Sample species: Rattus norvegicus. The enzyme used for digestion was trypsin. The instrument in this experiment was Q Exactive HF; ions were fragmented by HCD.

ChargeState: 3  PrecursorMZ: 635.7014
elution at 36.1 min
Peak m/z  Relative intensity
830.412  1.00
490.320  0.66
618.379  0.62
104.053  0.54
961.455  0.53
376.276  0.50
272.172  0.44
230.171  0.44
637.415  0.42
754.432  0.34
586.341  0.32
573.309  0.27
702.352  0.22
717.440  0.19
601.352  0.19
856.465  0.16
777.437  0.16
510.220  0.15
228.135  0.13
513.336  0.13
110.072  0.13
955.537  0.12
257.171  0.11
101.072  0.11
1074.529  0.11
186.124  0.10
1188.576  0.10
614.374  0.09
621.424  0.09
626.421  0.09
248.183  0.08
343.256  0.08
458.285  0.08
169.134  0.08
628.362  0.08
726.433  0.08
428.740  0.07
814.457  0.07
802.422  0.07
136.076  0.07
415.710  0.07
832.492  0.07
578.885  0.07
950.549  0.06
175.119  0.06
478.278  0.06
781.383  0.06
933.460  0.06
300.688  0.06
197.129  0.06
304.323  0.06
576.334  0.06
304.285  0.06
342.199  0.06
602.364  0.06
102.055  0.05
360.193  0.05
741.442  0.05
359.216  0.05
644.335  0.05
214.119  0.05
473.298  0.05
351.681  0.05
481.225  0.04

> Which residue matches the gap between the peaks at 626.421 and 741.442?
Observed 115.021, residue mass 115.027, matched to aspartate (D).

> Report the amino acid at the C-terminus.
It is lysine (K).

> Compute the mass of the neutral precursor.
1904.082 Da, i.e. (m/z − 1.00728) × 3.

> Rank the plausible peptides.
{"[TMT6plex]-LAGDPAPVVN[Deamidated]DIHK[TMT6plex]": "secure, 99%"}

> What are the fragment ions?
mz,ion
376.276,y1
513.336,y2
257.171,y2 2+
626.421,y3
741.442,y4
856.465,y5
428.740,y5 2+
955.537,y6
478.278,y6 2+
576.334,y8 2+
343.256,b1
586.341,b4
754.432,b6
950.549,b8
726.433,a6
110.072,imm. H
230.171,whole tag

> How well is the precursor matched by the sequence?
The theoretical m/z is 635.6997, which gives an error of +2.7 ppm.